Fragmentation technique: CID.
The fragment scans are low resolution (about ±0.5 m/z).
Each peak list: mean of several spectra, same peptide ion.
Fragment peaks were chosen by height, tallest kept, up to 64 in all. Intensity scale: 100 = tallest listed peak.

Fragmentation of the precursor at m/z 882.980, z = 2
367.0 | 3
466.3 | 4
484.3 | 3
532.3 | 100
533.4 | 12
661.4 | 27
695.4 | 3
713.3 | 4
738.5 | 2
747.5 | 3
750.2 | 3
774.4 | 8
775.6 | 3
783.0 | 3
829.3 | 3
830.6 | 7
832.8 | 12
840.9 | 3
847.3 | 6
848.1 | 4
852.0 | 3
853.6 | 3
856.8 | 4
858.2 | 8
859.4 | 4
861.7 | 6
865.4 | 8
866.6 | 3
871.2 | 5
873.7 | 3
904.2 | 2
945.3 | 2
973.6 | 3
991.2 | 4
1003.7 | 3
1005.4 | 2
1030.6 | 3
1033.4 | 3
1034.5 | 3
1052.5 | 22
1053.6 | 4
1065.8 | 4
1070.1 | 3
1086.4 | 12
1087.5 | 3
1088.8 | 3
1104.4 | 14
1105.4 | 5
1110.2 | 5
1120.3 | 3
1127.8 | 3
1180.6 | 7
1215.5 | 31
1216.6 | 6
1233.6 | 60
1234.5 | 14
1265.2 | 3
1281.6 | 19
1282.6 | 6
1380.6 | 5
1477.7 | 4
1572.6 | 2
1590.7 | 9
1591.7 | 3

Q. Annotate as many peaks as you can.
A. y4 at 532.3, y5 at 661.4, y6 at 774.4, y8 at 1052.5, y9 at 1180.6, y10 at 1281.6, y11 at 1380.6, y12²⁺ at 747.5, y13²⁺ at 783.0, b5 at 484.3, b7 at 713.3, b10 at 1104.4, b11 at 1233.6, b13 at 1477.7, b14 at 1590.7, y8-H2O at 1034.5, b5-H2O at 466.3, b7-H2O at 695.4, b9-H2O at 973.6, b10-H2O at 1086.4, b11-H2O at 1215.5, y4 iso1 at 533.4, y6 iso1 at 775.6, y8 iso1 at 1053.6, b10 iso1 at 1105.4, b11 iso1 at 1234.5, y10 iso1 at 1282.6, b14 iso1 at 1591.7

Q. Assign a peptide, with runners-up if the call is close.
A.
1. SIALVTQYDLEPFLR 99%

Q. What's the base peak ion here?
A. The peak at m/z 532.3 belongs to y4, i.e. the last 4 residues (PFLR), charge 1+.

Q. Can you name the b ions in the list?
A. b5, b7, b10, b11, b13 and b14.

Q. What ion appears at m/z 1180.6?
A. Peak m/z 1180.6 -> y9: the last 9 residues (QYDLEPFLR), charge 1+.